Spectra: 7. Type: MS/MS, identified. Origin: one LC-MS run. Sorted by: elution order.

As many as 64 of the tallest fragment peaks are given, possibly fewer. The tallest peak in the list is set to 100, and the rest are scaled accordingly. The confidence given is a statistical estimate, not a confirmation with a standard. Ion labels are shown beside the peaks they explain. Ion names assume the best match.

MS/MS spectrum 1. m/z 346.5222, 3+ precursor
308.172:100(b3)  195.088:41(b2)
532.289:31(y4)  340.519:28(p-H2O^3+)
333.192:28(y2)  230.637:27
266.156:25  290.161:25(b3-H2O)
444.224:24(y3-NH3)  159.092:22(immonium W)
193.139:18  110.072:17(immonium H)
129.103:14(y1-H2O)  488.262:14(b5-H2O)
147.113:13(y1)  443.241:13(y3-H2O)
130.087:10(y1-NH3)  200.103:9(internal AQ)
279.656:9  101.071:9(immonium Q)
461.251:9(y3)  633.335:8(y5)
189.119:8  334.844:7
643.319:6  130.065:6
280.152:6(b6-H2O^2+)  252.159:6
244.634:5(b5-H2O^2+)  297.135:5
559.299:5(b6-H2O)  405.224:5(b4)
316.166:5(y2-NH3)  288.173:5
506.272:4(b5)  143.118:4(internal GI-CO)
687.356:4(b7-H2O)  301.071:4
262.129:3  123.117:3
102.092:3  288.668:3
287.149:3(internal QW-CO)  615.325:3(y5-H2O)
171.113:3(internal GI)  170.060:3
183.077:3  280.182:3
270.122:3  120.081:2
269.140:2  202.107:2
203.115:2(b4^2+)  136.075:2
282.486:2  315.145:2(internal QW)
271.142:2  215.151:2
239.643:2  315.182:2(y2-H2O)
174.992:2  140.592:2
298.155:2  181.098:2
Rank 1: HGIPTAQWK 0.99

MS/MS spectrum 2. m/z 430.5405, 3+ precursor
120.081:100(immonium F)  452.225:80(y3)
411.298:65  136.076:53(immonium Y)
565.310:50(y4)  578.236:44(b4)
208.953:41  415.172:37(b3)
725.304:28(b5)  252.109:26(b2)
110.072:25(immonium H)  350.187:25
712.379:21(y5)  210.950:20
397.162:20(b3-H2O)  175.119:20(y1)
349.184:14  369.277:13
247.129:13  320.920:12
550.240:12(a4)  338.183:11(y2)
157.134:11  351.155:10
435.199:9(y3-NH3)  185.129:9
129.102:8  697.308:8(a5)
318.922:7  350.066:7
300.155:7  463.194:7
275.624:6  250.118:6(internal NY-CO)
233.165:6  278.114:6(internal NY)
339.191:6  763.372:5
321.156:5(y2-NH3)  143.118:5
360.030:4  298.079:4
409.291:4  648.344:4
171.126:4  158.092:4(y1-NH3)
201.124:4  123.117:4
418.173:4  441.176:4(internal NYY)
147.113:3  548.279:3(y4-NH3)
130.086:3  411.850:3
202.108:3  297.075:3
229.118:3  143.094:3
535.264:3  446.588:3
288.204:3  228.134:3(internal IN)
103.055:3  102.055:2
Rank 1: HNYYFINYR 0.99

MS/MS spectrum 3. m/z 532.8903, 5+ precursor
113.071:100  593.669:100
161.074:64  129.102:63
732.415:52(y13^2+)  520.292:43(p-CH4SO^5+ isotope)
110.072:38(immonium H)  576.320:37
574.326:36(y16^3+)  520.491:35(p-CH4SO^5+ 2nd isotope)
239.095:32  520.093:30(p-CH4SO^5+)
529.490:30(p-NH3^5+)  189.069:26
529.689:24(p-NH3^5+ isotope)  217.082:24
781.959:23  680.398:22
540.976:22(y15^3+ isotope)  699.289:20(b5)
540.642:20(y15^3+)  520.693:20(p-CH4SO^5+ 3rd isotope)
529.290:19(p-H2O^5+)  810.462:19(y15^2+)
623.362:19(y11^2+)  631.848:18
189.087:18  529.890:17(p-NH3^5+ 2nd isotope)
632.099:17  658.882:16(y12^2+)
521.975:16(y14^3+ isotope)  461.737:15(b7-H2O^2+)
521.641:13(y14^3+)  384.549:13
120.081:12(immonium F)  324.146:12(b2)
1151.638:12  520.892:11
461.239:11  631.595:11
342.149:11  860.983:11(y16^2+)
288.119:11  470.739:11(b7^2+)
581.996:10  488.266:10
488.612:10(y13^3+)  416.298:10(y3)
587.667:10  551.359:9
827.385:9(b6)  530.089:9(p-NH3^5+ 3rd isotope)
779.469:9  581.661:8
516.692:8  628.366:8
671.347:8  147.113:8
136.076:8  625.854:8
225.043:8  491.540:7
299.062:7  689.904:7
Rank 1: HWM[Oxidation]LDKLTGVFAPRPSTGPHKLR 0.90

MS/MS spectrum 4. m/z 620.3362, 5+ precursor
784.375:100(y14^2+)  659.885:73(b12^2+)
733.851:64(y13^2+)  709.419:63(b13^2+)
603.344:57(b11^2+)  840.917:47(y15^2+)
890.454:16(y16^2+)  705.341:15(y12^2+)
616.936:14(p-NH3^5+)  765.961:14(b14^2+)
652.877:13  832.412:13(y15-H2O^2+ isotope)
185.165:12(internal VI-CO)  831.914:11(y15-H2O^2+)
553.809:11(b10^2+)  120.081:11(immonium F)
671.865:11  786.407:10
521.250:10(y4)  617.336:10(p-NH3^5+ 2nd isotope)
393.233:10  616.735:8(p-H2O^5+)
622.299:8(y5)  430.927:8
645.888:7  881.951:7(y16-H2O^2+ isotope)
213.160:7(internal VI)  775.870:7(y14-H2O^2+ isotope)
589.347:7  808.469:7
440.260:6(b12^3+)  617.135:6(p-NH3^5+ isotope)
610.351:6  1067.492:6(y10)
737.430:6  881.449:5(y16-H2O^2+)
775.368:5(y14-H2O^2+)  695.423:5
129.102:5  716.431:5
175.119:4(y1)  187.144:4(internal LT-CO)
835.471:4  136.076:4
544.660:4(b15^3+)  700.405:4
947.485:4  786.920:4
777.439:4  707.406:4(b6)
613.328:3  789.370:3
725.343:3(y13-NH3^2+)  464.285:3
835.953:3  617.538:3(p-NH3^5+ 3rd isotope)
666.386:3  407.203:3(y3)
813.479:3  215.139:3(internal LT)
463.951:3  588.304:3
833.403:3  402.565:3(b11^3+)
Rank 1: ARGFFKKGDVVIVLTGWRPGSGFTNTMR 0.90

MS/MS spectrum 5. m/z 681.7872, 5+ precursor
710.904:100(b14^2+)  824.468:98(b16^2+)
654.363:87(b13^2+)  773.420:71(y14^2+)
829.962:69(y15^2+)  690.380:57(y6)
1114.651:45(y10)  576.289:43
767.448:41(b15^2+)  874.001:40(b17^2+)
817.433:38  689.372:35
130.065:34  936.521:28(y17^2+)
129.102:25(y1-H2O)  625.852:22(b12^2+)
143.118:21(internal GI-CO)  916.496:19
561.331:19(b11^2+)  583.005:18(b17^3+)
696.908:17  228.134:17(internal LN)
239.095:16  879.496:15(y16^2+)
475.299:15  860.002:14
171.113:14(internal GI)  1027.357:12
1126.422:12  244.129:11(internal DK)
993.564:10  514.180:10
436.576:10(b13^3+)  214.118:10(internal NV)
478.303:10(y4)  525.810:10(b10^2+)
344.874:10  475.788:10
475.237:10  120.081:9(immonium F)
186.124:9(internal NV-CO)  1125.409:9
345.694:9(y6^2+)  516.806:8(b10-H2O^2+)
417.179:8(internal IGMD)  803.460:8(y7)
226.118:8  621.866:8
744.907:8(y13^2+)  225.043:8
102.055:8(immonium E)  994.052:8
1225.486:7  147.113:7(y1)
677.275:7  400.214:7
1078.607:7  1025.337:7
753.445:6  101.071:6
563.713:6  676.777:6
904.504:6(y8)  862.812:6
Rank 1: RRGIALPANTAEGLLNVIGMDKPLTLPDFLAK 0.99

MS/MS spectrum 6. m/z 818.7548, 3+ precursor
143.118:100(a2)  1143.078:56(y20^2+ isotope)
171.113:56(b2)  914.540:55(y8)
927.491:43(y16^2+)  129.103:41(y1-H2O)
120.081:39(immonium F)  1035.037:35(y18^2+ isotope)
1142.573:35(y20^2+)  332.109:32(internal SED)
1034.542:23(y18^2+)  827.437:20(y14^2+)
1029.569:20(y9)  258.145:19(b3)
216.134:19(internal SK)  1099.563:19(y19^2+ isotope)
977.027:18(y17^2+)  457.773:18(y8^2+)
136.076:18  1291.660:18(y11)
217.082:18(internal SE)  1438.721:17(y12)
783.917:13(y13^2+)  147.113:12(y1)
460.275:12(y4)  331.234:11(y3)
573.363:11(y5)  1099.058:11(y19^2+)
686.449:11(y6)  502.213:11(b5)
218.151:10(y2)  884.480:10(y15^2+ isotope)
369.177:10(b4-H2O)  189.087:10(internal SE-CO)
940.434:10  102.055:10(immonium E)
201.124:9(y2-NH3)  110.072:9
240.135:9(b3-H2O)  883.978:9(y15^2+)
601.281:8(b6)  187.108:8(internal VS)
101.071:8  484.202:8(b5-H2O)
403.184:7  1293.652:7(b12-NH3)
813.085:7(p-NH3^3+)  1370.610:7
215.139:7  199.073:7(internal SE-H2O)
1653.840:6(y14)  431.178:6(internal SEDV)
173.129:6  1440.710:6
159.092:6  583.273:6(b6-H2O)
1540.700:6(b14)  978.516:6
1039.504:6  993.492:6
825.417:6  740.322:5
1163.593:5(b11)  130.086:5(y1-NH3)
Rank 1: GLSEDVSISKFFDDPMLLELAK 0.99

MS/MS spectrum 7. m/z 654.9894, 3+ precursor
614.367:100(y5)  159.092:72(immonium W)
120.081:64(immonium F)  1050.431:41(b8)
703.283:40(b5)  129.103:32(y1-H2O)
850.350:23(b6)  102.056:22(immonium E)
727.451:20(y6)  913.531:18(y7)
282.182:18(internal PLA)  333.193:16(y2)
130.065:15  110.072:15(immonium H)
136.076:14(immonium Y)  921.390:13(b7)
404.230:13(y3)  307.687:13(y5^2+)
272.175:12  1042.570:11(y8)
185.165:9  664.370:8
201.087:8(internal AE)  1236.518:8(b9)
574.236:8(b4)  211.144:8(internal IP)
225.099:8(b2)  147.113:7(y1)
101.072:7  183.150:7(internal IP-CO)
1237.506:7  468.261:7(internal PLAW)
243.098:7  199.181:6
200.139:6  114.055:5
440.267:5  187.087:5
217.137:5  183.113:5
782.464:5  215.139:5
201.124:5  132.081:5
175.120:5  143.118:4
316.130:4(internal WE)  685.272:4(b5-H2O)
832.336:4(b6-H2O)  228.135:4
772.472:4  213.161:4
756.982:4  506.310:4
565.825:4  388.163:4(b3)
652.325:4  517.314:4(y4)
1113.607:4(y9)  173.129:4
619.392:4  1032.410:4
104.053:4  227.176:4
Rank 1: HSYWEFAEWIPLAWK 0.99

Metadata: Taxonomy: Homo sapiens. For digestion, trypsin was used. Fragmentation technique: HCD.